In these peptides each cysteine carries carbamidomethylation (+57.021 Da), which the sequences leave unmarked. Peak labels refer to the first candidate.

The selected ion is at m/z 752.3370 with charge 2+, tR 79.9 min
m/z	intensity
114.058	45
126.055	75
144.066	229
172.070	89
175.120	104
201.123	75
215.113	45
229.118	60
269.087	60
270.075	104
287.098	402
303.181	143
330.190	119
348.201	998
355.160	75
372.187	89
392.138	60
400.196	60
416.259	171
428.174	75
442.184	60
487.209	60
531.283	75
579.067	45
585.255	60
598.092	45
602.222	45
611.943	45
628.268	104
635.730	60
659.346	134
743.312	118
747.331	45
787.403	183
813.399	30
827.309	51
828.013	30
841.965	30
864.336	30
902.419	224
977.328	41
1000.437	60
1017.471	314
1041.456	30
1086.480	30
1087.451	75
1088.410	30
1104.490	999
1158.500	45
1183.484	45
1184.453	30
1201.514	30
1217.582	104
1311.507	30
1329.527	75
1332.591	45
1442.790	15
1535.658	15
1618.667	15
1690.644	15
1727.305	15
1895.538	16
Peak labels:
mz,ion
172.070,b2
175.120,y1
201.123,int. IS
229.118,int. DI
269.087,b3-18
270.075,b3-17
287.098,b3
303.181,y2
416.259,y3
487.209,b5
531.283,y4
659.346,y5
787.403,y6
827.309,b8-18
902.419,y7
1000.437,y8-17
1017.471,y8
1086.480,y9-18
1087.451,y9-17
1088.410,b10
1104.490,y9
1183.484,b11-18
1184.453,b11-17
1201.514,b11
1217.582,y10
1332.591,y11
Suggested sequence: GNDISDDQQDIQR (0.99)
Mods: none | Elemental formula: C58H94N20O27 | Precursor mass error: -0.2 ppm | Share of listed intensity explained: 56% | Bond coverage: 11 of 12 | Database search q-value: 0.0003 | Neutral mass: 1502.659 Da | Peptide ends: one end was not made by the enzyme | Order not shown by the fragments: G1-N2

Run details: Sample details: organism: Physcomitrella patens. Protease for the digest: trypsin. Instrument: TripleTOF 5600.